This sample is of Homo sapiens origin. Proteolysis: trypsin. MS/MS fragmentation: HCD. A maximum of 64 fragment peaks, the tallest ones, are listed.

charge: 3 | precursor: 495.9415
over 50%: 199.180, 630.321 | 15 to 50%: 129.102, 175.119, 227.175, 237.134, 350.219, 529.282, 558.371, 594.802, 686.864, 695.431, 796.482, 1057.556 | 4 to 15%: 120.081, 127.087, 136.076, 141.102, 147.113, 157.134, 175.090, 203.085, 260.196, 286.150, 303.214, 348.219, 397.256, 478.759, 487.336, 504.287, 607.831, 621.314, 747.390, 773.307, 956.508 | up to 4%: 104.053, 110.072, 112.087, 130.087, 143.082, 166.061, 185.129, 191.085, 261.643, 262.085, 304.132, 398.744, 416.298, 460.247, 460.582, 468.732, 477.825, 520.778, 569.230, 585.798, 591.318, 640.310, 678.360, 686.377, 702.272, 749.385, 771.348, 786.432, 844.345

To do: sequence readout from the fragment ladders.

Precursor m/z 495.9415, charge 3+, neutral mass 1484.803 Da.

Starting from water plus a proton (19.018), the y series reads from the C-terminus:
y1 175.119: +156.101 = R
y2 303.214: +128.095 = K
y3 416.298: +113.084 = L/I
y4 487.336: +71.038 = A
y5 558.371: +71.035 = A
y6 695.431: +137.060 = H
y7 796.482: +101.051 = T
y8 956.508: +160.026 = C(+57.02)
y9 1057.556: +101.048 = T
From the last y ion to the whole peptide (MH+): 428.25 = a gap, not read here

Putting the steps together: <gap 428.25>TC[Carbamidomethyl]THAALKR. This is not a full sequence. L = Leu or Ile.

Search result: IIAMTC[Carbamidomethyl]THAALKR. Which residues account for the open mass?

Gap 428.25 -> IIAM (428.246)
Total: 1484.796 Da calculated, 1484.803 Da from the precursor.

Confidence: 99%
Matched peaks: 175.119 y1 | 303.214 y2 | 416.298 y3 | 487.336 y4 | 558.371 y5 | 695.431 y6 | 348.219 y6^2 | 796.482 y7 | 398.744 y7^2 | 956.508 y8 | 478.759 y8^2 | 1057.556 y9 | 529.282 y9^2 | 594.802 y10^2 | 630.321 y11^2 | 686.864 y12^2 | 227.175 b2 | 585.798 y10-H2O^2 | 621.314 y11-H2O^2 | 199.180 a2 | 143.082 int AA | 157.134 int IA-CO | 175.090 int AM-CO | 185.129 int IA | 203.085 int AM | 262.085 int TC[Carbamidomethyl] | 304.132 int AMT | 104.053 imm M | 110.072 imm H | 112.087 imm R-NH3